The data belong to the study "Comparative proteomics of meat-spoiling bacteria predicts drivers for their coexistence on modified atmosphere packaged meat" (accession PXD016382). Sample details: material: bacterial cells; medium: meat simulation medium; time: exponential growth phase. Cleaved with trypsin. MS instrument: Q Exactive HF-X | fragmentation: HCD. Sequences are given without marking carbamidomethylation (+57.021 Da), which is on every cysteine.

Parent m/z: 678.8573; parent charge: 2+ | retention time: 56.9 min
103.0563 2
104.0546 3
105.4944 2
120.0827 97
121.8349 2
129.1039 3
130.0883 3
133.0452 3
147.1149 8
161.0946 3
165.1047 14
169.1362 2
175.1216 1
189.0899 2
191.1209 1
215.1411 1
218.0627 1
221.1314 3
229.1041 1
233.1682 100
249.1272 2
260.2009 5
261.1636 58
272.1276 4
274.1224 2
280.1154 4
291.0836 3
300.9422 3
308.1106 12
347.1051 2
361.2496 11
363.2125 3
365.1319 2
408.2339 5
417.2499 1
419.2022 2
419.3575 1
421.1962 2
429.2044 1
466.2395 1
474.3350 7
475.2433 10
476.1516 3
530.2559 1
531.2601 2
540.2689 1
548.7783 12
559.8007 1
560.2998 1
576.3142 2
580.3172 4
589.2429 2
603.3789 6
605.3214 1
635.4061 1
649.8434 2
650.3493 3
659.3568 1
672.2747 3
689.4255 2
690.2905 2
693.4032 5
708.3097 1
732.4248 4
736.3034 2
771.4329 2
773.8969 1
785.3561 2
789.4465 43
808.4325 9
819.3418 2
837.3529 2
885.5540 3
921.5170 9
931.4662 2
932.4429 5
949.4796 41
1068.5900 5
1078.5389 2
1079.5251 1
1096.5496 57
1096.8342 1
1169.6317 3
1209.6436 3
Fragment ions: y1 +K = 147.11, y2 +L = 260.20, y3 +T = 361.25, y4 +L = 474.34, y5 +E = 603.38, y6 +E = 732.42, y7 +G = 789.45, y8 +C = 949.48, y8^2 = 475.24, y9 +F = 1096.55, y9^2 = 548.78, y10 +L = 1209.64, y10^2 = 605.32, b2 +FL = 261.16, b3 +F = 408.23, y1-H2O = 129.10, y1-NH3 = 130.09, y7-H2O = 771.43, y8-H2O = 931.47, y8-H2O^2 = 466.24, y9-H2O = 1078.54, y9-NH3 = 1079.53, y9-NH3^2 = 540.27, a2 = 233.17, internal LT = 215.14, internal CG = 218.06, internal FC-CO = 280.12, internal FC = 308.11, internal CGE = 347.11, internal FCG = 365.13, internal LFC = 421.20, internal GEEL = 429.20, internal CGEE = 476.15, immonium F = 120.08, immonium C(cam) = 133.05
Peptide call: FLFCGEELTLK [near certain, 99%]
Elemental formula: C63H97N13O18S; Monoisotopic mass: 1355.6795 Da; Share of listed intensity explained: 79%; Bond coverage: 10 of 10; Protein: D-alanine--D-alanyl carrier protein ligase (dltA, A0A1D2LZF9); Position in protein: 267-277; Protein's organism: Brochothrix thermosphacta; Order taken from the database: none
Probable co-eluting peptide: TSTFLDIYIER (2+, m/z 679.36): y1 = 175.12, b2 = 189.09, y3 = 417.25, y4 = 580.32, y5 = 693.40, y6 = 808.43, y7 = 921.52, y8 = 1068.59, y9 = 1169.63